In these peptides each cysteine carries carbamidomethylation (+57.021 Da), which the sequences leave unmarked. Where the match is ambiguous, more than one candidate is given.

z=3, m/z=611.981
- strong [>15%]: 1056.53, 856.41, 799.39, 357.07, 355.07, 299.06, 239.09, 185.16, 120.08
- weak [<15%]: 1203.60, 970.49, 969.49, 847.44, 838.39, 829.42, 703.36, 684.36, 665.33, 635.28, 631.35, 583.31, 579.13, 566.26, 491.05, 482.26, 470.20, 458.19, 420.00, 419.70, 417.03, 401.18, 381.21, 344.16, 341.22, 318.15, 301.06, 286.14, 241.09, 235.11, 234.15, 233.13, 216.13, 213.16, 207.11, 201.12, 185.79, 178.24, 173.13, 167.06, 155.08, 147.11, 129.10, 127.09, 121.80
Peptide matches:
- VLGPYTFSIGDTTTFSK [high, 99%]
Modifications: none
Share of listed intensity explained: 54%
Cleavages seen: 12 of 16
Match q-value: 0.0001
Protein match: E1 ubiquitin-activating enzyme (LOC113501820, A0A7E5WEQ8)
Location: 262-278
Taxon: Trichoplusia ni
Measured neutral mass: 1832.921 Da
Matched peaks: imm(F) at 120.08 | internal GP-28 at 127.09 | y1-18 at 129.10 | y1 at 147.11 | internal GP at 155.08 | internal SI-28 at 173.13 | a2 at 185.16 | internal SI at 201.12 | internal FS-28 at 207.11 | b2 at 213.16 | y2-18 at 216.13 | y2 at 234.15 | internal FS at 235.11 | internal IGD at 286.14 | internal GPY at 318.15 | y3 at 381.21 | y8-18^2 at 419.70 | y4 at 482.26 | y5 at 583.31 | b6 at 631.35 | y6 at 684.36 | y7 at 799.39 | y8-18 at 838.39 | b8-18 at 847.44 | y8 at 856.41 | y9 at 969.49 | y10 at 1056.53

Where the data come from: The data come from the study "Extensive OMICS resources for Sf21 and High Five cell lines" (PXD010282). The study's record names Spodoptera frugiperda and Trichoplusia ni. Experimental condition: strain: High Five; material: cells; extract: tryptic peptides, high pH reversed-phase prefractionated; method: MaxQuant Andromeda peak list, HCD FTMS. Proteins were digested with trypsin. Fragment peaks have been charge-reduced to 1+ wherever their charge could be determined.